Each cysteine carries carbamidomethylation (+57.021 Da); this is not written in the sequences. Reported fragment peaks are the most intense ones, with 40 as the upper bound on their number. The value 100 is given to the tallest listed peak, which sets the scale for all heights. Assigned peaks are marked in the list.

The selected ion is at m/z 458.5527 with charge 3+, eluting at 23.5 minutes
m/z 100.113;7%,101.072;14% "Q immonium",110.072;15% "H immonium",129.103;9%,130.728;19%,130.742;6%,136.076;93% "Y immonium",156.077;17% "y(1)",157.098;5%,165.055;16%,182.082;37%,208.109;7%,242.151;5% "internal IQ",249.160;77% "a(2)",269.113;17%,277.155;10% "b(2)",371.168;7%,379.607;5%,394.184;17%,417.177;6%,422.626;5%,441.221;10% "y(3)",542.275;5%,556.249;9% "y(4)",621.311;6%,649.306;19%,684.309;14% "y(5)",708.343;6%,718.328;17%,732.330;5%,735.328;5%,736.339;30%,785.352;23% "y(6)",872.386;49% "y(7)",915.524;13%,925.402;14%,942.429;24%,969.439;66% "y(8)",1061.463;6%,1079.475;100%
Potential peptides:
- YIQPSTQDREH, firm
Backbone bonds with an ion: 8 of 10; Source protein: RNA-binding protein 6 (RBM6, P78332); Residues the ladder does not order: Y1-I2, R9-E10

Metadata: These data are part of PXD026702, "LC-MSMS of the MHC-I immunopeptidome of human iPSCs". The sample analysed here came from Homo sapiens. The study profiles MHC class I-presented peptides of human induced pluripotent stem cells to find pluripotency-associated peptides that could serve as shared tumor-specific antigens. Three iPSC lines were analysed either untreated or after interferon gamma treatment to raise MHC-I levels, each in two technical injections. Peptides analyzed as is, no protease digest. The mass spectrometer used for acquisition was Q Exactive HF.